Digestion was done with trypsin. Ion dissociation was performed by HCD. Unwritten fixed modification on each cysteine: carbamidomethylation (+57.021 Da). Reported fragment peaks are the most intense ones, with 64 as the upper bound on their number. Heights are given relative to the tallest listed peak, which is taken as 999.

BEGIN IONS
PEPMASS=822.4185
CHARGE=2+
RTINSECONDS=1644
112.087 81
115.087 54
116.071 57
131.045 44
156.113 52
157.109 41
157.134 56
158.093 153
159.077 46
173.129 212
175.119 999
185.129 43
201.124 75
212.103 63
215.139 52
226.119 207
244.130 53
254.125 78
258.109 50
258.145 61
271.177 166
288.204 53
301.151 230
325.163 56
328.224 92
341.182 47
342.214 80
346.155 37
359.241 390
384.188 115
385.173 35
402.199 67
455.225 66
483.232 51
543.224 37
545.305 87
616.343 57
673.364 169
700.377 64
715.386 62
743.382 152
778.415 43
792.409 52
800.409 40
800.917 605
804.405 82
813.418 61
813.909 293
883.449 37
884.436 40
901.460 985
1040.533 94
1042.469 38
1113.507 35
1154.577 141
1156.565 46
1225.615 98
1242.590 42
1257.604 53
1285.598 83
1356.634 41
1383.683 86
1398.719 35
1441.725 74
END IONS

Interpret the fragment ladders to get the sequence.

Precursor (2+) at m/z 822.4185: neutral mass 1642.822 Da.

Beginning at water plus a proton (19.018), read the y ions from the C-terminus:
y1 175.119: +156.101 = R
y2 288.204: +113.085 = L/I
y3 359.241: +71.037 = A
y? 545.305: +186.064 = a gap that may be W, or A + D, or E + G (this step gives no order)
y? 616.343: +71.038 = A
y? 673.364: +57.021 = G
y? 804.405: +131.041 = M
y? 901.460: +97.055 = P
Final y -> MH+: 742.37 = a stretch of undetermined residues

Series: b; read from: N-terminus; start: a proton (1.007):
b1 131.045: +130.038 = S with the terminal +43.01
b2 244.130: +113.085 = L/I
b3 301.151: +57.021 = G
b4 402.199: +101.048 = T
b? 743.382: +341.183 = a stretch of undetermined residues
b? 1156.565: +413.183 = a stretch of undetermined residues
b? 1285.598: +129.033 = E
b? 1356.634: +71.036 = A
Going from the last b ion to the whole peptide (MH+ minus water): 269.19 = a gap that may be L/I + R (this step gives no order)

The complement of y 545.305 lies 57.03 from b 1156.565: G

The steps fix (carb)-SLGT[gap 341.183]PMGAGEALR, where a mass stands for residues that they leave open. Leu and Ile weigh the same, so both are written L.

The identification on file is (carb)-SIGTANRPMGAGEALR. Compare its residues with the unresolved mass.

341.183: ANR, 341.181 by calculation
Whole peptide: calculated 1642.821 Da, measured 1642.822.

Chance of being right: 99%
Fragment assignments:
175.12  y1
288.20  y2
359.24  y3
545.31  y5
616.34  y6
673.36  y7
804.41  y8
901.46  y9
131.05  b1
244.13  b2
301.15  b3
402.20  b4
743.38  b7
1156.57  b12
1285.60  b13
1356.63  b14
157.11  y1-H2O
158.09  y1-NH3
271.18  y2-NH3
342.21  y3-NH3
883.45  y9-H2O
884.44  y9-NH3
1040.53  y10-NH3
1154.58  y11-NH3
1225.62  y12-NH3
1383.68  y14-NH3
226.12  b2-H2O
384.19  b4-H2O
455.23  b5-H2O
715.39  a7
1257.60  a13
813.42  precursor-H2O 2+
813.91  precursor-NH3 2+
157.13  int(AL-CO)
159.08  int(GT)
185.13  int(AL)
258.11  int(AGE)
543.22  int(PMGAGE)
112.09  imm(R-NH3)